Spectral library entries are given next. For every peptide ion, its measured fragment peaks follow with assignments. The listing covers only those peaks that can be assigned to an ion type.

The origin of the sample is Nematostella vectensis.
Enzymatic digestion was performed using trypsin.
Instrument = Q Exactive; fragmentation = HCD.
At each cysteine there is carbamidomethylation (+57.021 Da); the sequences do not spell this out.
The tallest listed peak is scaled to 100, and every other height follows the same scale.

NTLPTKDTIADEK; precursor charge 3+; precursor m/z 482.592
102.056 11 imm. E
129.103 85 y1-H2O
130.087 24 y1-NH3
147.113 36 y1
171.113 23 internal PT-CO
187.145 26 internal TL-CO
188.104 47 a2
197.129 8 internal TL-H2O
198.088 26 b2-H2O
199.108 18 internal PT
215.140 10 internal TL
216.099 51 b2
230.151 6 internal TK
258.146 57 y2-H2O
276.156 67 y2
311.173 20 b3-H2O
312.156 7 b3-NH3
327.203 14 internal PTK
329.184 7 b3
391.182 10 y3
442.231 7 internal PTKD
462.220 37 y4
510.764 8 y9²⁺
543.277 9 internal PTKDT
550.286 10 y10-H2O²⁺
559.293 100 y10²⁺
575.306 15 y5
615.835 24 y11²⁺
650.327 7 b12²⁺
656.362 8 internal PTKDTI
676.352 18 y6
791.382 30 y7
919.472 21 y8
1020.529 21 y9
Certainty: confident, 99%

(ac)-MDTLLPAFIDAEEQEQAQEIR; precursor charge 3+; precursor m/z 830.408
174.059 20 b1
175.120 29 y1
201.087 8 internal AE
211.145 6 internal LP
215.140 5 internal TL
233.166 6 internal FI-CO
261.159 6 internal FI
282.182 5 internal LPA
288.204 20 y2
289.086 19 b2
312.156 8 internal DTL-H2O
316.167 49 internal PAF
330.166 7 internal DTL
362.140 12 a3
372.124 100 b3-H2O
376.189 5 internal FID
390.134 76 b3
417.247 19 y3
429.252 17 internal LPAF
485.209 71 b4-H2O
503.219 50 b4
544.279 23 internal PAFID
545.305 18 y4
598.296 6 b5-H2O
615.318 5 internal PAFIDA
616.347 25 y5
744.400 21 y6
873.452 32 y7
928.949 5 y16-NH3²⁺
937.452 18 y16²⁺
993.996 10 y17²⁺
1001.498 21 y8
1130.548 20 y9
1259.589 20 y10
1330.630 21 y11
1445.657 34 y12
1558.746 12 y13
Certainty: confident, 99%

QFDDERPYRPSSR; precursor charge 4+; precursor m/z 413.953
120.081 52 imm. F
136.076 56 imm. Y
175.120 9 y1
223.622 2 y4²⁺
231.062 2 internal DD
259.109 7 b2-NH3
286.151 3 internal ER
340.190 14 y8³⁺
373.151 8 b3-H2O
383.205 100 y6²⁺
409.449 11 precursor-H2O⁴⁺
409.697 13 precursor-NH3⁴⁺
421.548 24 y10³⁺
431.732 28 y7²⁺
446.237 15 y4
459.890 41 y11³⁺
488.179 19 b4-H2O
501.268 4 y8-NH3²⁺
508.914 17 y12³⁺
565.792 5 y9-NH3²⁺
680.817 2 y11-NH3²⁺
Certainty: confident, 99%

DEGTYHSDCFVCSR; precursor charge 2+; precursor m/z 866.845
120.081 4 imm. F
136.076 9 imm. Y
158.093 3 y1-NH3
175.120 13 y1
217.083 11 a2
225.099 5 internal HS
245.078 24 b2
262.152 13 y2
273.135 5 internal YH-CO
301.131 11 internal YH
302.100 15 b3
375.151 5 a4
385.137 27 b4-H2O
402.178 3 internal TYH
403.146 22 b4
405.154 8 y3-NH3
422.183 27 y3
521.254 10 y4
548.202 9 b5-H2O
575.234 11 y9-H2O²⁺
584.240 49 y9²⁺
657.264 8 y10-NH3²⁺
665.771 15 y10²⁺
668.322 9 y5
675.276 20 a6
685.260 5 b6-H2O
703.271 26 b6
716.294 6 y11²⁺
735.798 6 y12-H2O²⁺
744.805 29 y12²⁺
790.305 8 b7
800.321 13 y13-H2O²⁺
809.327 19 y13²⁺
828.352 33 y6
857.835 28 precursor-H2O²⁺
858.333 34 precursor-NH3²⁺
905.329 12 b8
943.379 30 y7
1030.411 100 y8
1065.365 2 b9
1149.464 4 y9-H2O
1167.472 60 y9
1212.422 6 b10
1311.499 8 b11
1312.496 8 b11 iso1
1330.537 14 y10
Certainty: confident, 99%